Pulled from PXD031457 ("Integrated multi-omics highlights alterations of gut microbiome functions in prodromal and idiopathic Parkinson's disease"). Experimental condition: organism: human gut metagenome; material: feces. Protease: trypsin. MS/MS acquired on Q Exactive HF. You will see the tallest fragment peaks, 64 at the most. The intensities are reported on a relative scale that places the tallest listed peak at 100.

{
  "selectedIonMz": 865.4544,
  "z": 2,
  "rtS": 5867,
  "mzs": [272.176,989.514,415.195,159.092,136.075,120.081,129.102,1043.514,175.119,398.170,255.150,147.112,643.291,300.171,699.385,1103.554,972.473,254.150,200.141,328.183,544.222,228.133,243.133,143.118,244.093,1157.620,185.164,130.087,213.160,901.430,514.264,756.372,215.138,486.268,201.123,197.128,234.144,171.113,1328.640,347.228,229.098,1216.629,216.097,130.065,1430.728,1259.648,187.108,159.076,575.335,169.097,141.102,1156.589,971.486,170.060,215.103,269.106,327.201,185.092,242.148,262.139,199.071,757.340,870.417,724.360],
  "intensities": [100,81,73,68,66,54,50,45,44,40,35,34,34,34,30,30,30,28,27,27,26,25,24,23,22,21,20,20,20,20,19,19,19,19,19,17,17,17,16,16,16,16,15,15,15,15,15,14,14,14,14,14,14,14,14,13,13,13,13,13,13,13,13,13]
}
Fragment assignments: y1 = 147.11, y2 = 234.14, y3 = 347.23, y5 = 575.34, y9 = 989.51, y10 = 1103.55, y11 = 1216.63, y13 = 1430.73, b2 = 300.17, b3 = 415.20, b4 = 514.26, y1-H2O = 129.10, y1-NH3 = 130.09, y9-NH3 = 972.47, b6-NH3 = 724.36, a2 = 272.18, a4 = 486.27, internal-VLN = 327.20, internal-IDV = 328.18, internal-PSTEE = 544.22, internal-PSTEEV = 643.29, immonium W = 159.09
Putative peptide: WIDVLNPSTEEVISK
Certainty: 0.99
PTMs: none
Formula: C78H124N18O26
Precursor error: +0.5 ppm
Bonds covered: 9 of 14
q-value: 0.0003